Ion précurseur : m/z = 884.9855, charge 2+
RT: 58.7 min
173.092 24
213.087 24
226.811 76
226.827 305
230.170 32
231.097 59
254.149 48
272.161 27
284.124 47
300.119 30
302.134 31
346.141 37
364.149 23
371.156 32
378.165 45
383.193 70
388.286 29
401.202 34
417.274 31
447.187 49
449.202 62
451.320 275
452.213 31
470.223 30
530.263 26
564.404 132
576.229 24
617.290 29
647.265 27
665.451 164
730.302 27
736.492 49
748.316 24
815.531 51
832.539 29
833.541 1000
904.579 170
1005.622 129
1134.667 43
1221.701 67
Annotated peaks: 173.092 int. AT; 213.087 int. TE-H2O; 231.097 int. TE; 254.149 b_3-H2O; 272.161 b_3; 284.124 int. ATE-H2O; 302.134 int. ATE; 346.141 int. EFS-H2O; 364.149 int. EFS; 378.165 int. TEF; 383.193 b_4-H2O; 401.202 b_4; 449.202 int. ATEF; 451.320 y_1; 530.263 b_5-H2O; 564.404 y_2; 617.290 b_6-H2O; 665.451 y_3; 736.492 y_4; 815.531 y_5-H2O; 833.541 y_5; 904.579 y_6; 1005.622 y_7; 1134.667 y_8; 1221.701 y_9
Interpretation: VATEFSETAPATLK(+304.21)
Confidence: high
Modifications: a TMTpro tag on K14 | Formula: C73[13C]7H130N16[15N]2O26 | Calculated monoisotopic mass: 1767.9579 Da | Matched intensity: 77% | Backbone bonds with an ion: 11 of 13 | Precursor neutral mass: 1767.956 Da | Residues whose order the peaks leave open: V1-T3

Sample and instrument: The digestion used trypsin. Source instrument: Orbitrap Fusion Lumos.